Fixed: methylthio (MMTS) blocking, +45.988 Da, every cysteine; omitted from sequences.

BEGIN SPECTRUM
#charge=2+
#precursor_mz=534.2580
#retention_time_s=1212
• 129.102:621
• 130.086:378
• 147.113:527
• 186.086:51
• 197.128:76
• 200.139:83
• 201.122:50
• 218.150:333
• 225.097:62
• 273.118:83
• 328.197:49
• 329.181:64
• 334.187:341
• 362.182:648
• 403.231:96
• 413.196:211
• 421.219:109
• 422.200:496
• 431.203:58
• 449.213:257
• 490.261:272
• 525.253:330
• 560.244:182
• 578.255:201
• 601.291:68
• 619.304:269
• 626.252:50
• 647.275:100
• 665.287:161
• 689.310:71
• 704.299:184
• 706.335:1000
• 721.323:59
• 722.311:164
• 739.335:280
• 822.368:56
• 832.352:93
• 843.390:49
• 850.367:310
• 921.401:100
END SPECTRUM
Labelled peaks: 147.113 -> y1+ | 218.150 -> y2+ | 403.231 -> y4+ | 490.261 -> y5+ | 619.304 -> y6+ | 706.335 -> y7+ | 843.390 -> y8+ | 422.200 -> y8++ | 362.182 -> b3+ | 449.213 -> b4+ | 578.255 -> b5+ | 665.287 -> b6+ | 722.311 -> b7+ | 850.367 -> b8+ | 921.401 -> b9+ | 129.102 -> y1-H2O+ | 130.086 -> y1-NH3+ | 200.139 -> y2-H2O+ | 201.122 -> y2-NH3+ | 328.197 -> y3-H2O+ | 329.181 -> y3-NH3+ | 601.291 -> y6-H2O+ | 689.310 -> y7-NH3+ | 413.196 -> y8-H2O++ | 431.203 -> b4-H2O+ | 560.244 -> b5-H2O+ | 647.275 -> b6-H2O+ | 704.299 -> b7-H2O+ | 832.352 -> b8-H2O+ | 197.128 -> a2+ | 334.187 -> a3+ | 421.219 -> a4+ | 822.368 -> a8+ | 525.253 -> p-H2O++ | 186.086 -> internal GQ | 225.097 -> internal HS | 273.118 -> internal SGQ
Matches:
  [-17.0265]-QLHSESGQAK: very high, 99%
Elemental formula: C44H70N14O17
Monoisotopic mass: 1066.5043 Da
Precursor mass error: -2.7 ppm
Share of listed intensity explained: 95%
Bond coverage: 8 of 9
Source protein: Protein CHUP1, chloroplastic (AXG93_1593s1130, A0A176WMQ7)
Location: 304-313
Precursor neutral mass: 1066.501 Da

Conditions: The material is from Marchantia polymorpha. Peptides were generated by digestion with trypsin. The spectra come from Orbitrap Exploris 480, and fragmentation was by HCD.